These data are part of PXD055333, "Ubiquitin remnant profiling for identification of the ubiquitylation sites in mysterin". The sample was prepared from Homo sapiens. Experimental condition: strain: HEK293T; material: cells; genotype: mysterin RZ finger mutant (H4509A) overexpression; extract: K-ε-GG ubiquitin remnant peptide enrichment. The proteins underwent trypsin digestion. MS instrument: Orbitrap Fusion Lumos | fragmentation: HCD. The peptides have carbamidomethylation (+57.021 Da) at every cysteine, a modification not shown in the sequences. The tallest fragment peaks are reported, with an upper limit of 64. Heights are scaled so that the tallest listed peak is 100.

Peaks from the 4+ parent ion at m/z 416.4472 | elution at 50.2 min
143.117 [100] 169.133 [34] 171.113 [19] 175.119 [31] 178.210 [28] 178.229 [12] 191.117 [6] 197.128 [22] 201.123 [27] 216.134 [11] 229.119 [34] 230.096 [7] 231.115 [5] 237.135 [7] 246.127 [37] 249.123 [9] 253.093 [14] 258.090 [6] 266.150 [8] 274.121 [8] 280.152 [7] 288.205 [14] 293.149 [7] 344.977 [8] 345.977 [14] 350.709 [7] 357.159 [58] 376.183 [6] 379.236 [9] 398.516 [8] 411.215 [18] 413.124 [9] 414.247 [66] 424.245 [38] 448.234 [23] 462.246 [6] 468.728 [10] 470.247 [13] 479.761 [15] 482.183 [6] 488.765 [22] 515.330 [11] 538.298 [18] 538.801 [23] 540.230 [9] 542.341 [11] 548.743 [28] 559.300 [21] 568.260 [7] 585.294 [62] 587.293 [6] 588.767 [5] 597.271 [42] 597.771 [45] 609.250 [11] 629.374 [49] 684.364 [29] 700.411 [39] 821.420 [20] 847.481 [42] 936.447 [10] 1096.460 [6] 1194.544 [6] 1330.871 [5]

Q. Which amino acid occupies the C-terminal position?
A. R = arginine.

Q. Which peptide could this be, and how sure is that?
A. PVCLPCDHVHCLR, probability 99%

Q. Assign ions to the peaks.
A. y1 = 175.119, y2 = 288.205, y3 = 448.234, y4 = 585.294, y4(2+) = 293.149, y5 = 684.364, y6 = 821.420, y6(2+) = 411.215, y7 = 936.447, y7(2+) = 468.728, y8(2+) = 548.743, y9(2+) = 597.271, y9(3+) = 398.516, b2 = 197.128, b3 = 357.159, b4 = 470.247, y4-17 = 568.260, y8-17(2+) = 540.230, a2 = 169.133, internal-CDH = 413.124, internal-PCDHV = 609.250, y9(2+) iso1 = 597.771

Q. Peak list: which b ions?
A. b2, b3 and b4.

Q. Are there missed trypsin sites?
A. No.